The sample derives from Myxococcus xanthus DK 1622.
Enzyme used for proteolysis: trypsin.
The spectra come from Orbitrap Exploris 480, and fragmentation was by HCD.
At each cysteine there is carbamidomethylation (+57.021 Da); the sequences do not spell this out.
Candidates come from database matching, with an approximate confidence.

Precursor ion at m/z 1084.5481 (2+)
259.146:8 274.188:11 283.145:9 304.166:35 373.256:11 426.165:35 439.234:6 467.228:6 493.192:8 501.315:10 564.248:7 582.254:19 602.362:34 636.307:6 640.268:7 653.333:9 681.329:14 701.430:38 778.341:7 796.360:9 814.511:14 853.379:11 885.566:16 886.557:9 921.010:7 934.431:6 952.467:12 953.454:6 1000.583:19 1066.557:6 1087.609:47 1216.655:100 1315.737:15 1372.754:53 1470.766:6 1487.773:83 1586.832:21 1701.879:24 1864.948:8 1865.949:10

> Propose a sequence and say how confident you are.
GVFYDVDGVESDAIVTQVVR
Est. probability: 99%

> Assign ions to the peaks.
y11 1216.655, y14 1487.773, y13 1372.754, y10 1087.609, y6 701.430, b3 304.166, int FYD 426.165, y5 602.362, y16 1701.879, y15 1586.832, b5 582.254, y9 1000.583, y8 885.566, y12 1315.737, y7 814.511, b6 681.329, b8 853.379, y3 373.256, y2 274.188, y4 501.315, y17+i 1865.949, b7 796.360, a6 653.333, y17 1864.948, int YDVD 493.192, b5-H2O 564.248, b7-H2O 778.341, b4 467.228, y14-NH3 1470.766, b9-H2O 934.431, a4 439.234